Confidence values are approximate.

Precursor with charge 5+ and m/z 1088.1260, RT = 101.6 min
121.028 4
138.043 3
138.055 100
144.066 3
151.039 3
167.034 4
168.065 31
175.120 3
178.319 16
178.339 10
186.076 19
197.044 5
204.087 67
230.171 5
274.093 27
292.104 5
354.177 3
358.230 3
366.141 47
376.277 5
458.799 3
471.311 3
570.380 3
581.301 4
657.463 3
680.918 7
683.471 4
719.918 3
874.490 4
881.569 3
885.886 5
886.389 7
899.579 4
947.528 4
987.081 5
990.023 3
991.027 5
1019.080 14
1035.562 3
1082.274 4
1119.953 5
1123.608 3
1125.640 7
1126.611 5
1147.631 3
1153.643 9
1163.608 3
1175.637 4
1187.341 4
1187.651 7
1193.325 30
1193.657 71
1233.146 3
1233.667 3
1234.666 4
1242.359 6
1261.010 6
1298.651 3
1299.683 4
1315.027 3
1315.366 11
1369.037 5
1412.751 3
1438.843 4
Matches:
1) (tmt)-QLVLNLTGNTLC(cam)AGGASDEK(tmt)LISLIC(cam)R carrying about 2061 Da of N-glycan of unsettled composition, taking the precursor as the M+1 isotope peak, probability 90%
Precursor neutral mass: 5435.594 Da
Ions assigned: HexNAc fragment 138.055, Y1 3+ M+1 1193.657, HexNAc 204.087, HexHexNAc 366.141, HexNAc-2H2O 168.065, Y1 3+ 1193.325, HexNAc-H2O 186.076, Y3 3+ M+1 1315.366, Y0 3+ 1125.640, y9 2+ 680.918, Y2 3+ 1261.010, Y4 3+ 1369.037, tag ion 230.171, b4 683.471, y14 2+ 874.490, b1 358.230, y16 2+ 990.023, Y3 3+ 1315.027, b2 471.311, b3 570.380, y21 2+ 1233.146, HexNAc fragment 144.066, y1 175.120

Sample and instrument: Organism of origin: Homo sapiens. Sample details: material: cultured cells. The proteins had been digested by trypsin. Fragmentation by HCD; spectra measured on Orbitrap Fusion Lumos.